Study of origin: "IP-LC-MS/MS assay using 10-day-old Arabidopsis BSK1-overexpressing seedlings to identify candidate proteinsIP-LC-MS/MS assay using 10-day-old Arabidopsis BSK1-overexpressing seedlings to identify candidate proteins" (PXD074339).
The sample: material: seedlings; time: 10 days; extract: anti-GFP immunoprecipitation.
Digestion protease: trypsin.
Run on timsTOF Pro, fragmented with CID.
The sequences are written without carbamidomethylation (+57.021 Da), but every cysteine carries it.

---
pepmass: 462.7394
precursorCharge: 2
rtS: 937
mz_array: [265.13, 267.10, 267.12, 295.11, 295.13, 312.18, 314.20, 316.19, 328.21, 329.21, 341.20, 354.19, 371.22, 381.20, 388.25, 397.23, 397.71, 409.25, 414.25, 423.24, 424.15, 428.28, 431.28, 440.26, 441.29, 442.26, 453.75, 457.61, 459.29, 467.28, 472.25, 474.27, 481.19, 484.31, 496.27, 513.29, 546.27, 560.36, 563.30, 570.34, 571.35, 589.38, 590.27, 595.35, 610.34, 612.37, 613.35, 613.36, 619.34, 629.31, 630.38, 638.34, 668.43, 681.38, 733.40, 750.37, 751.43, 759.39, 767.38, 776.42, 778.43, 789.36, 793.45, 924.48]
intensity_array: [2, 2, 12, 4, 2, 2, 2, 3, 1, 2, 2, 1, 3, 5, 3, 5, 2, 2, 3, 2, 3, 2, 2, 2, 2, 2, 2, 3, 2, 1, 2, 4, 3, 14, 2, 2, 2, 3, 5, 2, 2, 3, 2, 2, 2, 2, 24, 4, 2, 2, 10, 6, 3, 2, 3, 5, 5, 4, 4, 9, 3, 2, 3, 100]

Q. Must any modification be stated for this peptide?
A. No, nothing to report.

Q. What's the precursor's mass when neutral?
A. The calculation (m/z − 1.00728) × 2 returns 923.464 Da.

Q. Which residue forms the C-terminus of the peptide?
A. R, arginine.

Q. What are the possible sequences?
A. MYEIGRR (prob. 0.90)

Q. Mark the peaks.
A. a(2) (267.12), b(2) (295.11), y(2)-NH3 (314.20), y(3)-NH3 (371.22), y(3) (388.25), y(6)++ (397.23), b(3) (424.15), y(4)-NH3 (484.31), y(5)-H2O (612.37), y(5)-NH3 (613.35), y(5) (630.38), b(6) (750.37), y(6)-NH3 (776.42), p (924.48)